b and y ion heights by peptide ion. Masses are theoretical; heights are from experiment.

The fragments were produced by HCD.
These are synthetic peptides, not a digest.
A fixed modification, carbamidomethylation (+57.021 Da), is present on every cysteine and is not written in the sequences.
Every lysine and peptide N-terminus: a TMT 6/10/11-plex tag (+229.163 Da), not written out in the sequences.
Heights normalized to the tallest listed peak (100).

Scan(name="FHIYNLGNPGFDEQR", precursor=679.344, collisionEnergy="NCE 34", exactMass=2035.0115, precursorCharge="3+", mz=[452.7476,848.3897,514.2975,627.3816,424.6985,1019.4541,751.3369,175.1190,395.7261,537.8004,314.1944,509.2896,790.4449,904.4879,432.2201,303.1775,962.4326,694.3155,594.8218,257.6524,1188.6364,547.2471,377.2386,1132.5382,1074.5934,1017.5719,1246.5811], rel=[100,88,80,43,40,34,32,22,22,22,21,21,20,19,18,17,15,13,12,11,11,10,8,7,6,5,5], annotation=["b5^2+","y7","b2","b3","y7^2+","y9","y6","y1","b4^2+","b7^2+","b3^2+","b6^2+","b4","b5","y3","y2","y8","y5","b8^2+","b2^2+","b8","y4","b1","y10","b7","b6","y11"])

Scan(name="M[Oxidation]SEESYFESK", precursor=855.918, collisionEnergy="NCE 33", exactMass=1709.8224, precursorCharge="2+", mz=[463.3078,739.4188,376.2757,592.3503,989.5141,377.2056,902.4821,1334.6313,1118.5568,722.3228,593.2802,1247.5994,464.2376,972.4182], rel=[100,51,47,39,39,31,29,22,20,15,11,11,10,7], annotation=["y2","y4","y1","y3","y6","b1","y5","y9","y7","b4","b3","y8","b2","b6"])

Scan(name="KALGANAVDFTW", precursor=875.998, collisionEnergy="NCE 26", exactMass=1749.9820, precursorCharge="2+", mz=[649.8953,773.9533,723.4294,592.3818,542.8476,306.1448,507.3290,1183.7563,205.0972,587.4281,771.5493,1298.7832,1084.6879,453.2133,658.4652,899.6078,1013.6508,1445.8517,828.5707], rel=[100,68,53,32,21,16,6,5,4,4,4,4,3,2,2,2,2,2,1], annotation=["b9^2+","b11^2+","b10^2+","b8^2+","b7^2+","y2","b6^2+","b8","y1","b1","b3","b9","b7","y3","b2","b5","b6","b10","b4"])